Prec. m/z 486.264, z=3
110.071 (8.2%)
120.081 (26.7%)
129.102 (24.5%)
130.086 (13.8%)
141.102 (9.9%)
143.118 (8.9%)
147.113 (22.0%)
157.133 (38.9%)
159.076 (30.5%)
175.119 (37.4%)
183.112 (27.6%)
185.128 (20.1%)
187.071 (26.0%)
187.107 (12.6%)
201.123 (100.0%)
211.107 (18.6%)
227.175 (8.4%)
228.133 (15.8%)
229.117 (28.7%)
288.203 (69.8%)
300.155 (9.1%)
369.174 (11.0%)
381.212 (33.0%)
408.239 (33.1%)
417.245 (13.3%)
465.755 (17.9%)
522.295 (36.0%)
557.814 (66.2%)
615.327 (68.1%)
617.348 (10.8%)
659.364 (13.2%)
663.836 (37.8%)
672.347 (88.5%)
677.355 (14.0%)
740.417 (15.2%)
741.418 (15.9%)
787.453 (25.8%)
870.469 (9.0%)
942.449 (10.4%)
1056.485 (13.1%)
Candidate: LNDALDRLEELR
Conf.: firm
Matched intensity: 71%
Cleavages seen: 10 of 11
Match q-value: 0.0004
Protein: Dystonin (DST, Q03001)
Residues: 7166-7177
Protein's organism: Homo sapiens
Neutral mass: 1455.770 Da
Annotation:
ion	m/z
int. AL-CO	157.133
int. DA-CO	159.076
y1	175.119
int. AL	185.128
int. DA	187.071
int. LD-CO	201.123
b2-NH3	211.107
b2	228.133
int. LD	229.117
y2	288.203
int. DAL	300.155
y6(2+)	408.239
y3	417.245
y7(2+)	465.755
y8(2+)	522.295
y9(2+)	557.814
y10(2+)	615.327
y5	659.364
y11-NH3(2+)	663.836
y11(2+)	672.347

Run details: The sample derives from Homo sapiens. Sample conditions: strain: VCaP; material: prostate cancer cell line. Digested with trypsin. Spectra were acquired by HCD fragmentation; the instrument was Q Exactive Plus.